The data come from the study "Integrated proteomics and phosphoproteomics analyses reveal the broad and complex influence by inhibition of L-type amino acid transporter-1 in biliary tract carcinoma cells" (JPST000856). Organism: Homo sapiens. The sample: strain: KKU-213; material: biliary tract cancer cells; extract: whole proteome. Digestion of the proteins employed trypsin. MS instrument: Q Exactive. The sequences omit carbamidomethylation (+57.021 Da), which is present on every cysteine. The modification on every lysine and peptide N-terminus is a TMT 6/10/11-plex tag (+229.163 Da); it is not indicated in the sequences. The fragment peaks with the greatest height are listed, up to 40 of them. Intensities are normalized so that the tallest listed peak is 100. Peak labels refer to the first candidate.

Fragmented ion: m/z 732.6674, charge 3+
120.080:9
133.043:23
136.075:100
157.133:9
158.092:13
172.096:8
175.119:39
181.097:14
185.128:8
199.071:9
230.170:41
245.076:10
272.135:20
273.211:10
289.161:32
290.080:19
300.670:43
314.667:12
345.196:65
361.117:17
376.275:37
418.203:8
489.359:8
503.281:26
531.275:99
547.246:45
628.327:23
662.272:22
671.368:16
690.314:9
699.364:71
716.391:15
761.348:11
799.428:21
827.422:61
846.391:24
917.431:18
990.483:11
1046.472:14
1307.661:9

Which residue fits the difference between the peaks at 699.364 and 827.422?
They sit 128.058 apart, and that matches glutamine (Q) (residue mass 128.059).

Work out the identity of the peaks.
175.119 y1, 289.161 y2, 418.203 y3, 547.246 y4, 662.272 y5, 846.391 y7, 917.431 y8, 1046.472 y9, 345.196 b1, 531.275 b2, 628.327 b3, 699.364 b4, 827.422 b5, 990.483 b6, 158.092 y1-17, 272.135 y2-17, 503.281 a2, 671.368 a4, 799.428 a5, 157.133 internal AL-28, 185.128 internal AL, 245.076 internal DE, 290.080 internal CE, 361.117 internal CEA, 133.043 Imm-C(cam), 136.075 Imm-Y, 230.170 cleaved tag

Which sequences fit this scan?
DWPAQYCEALADEENR
How sure: 99%

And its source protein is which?
Non-structural maintenance of chromosomes element 3 homolog (NSMCE3, Q96MG7), residues 277 to 292.

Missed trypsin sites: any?
None.

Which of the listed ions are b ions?
b1, b2, b3, b4, b5 and b6.

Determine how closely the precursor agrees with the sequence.
The error is +0.5 ppm, given a calculated m/z of 732.6670.